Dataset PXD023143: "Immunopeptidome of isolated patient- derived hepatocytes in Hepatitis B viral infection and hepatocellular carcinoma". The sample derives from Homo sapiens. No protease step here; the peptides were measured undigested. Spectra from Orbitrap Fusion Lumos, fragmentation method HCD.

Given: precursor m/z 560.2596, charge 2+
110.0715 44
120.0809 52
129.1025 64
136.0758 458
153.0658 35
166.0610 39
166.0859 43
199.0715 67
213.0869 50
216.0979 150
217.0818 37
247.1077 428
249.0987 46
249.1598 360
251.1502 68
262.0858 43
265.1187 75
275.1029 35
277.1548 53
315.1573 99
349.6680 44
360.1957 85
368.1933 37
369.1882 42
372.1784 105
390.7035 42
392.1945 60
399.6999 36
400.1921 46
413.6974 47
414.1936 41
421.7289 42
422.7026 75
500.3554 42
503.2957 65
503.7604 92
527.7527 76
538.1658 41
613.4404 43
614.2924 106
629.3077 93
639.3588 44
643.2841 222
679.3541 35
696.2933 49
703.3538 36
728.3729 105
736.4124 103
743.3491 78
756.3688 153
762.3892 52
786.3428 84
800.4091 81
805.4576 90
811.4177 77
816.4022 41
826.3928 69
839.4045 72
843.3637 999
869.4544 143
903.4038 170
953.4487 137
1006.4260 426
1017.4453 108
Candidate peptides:
* IYGGDYERF, 99%
Chemical formula: C52H70N12O16; Explained intensity: 37%; Bonds covered: 5 of 8
Peak labels: 166.0859 (y1+), 614.2924 (y4+), 786.3428 (y6+), 843.3637 (y7+), 1006.4260 (y8+), 277.1548 (b2+), 249.1598 (a2+), 120.0809 (immonium F), 136.0758 (immonium Y)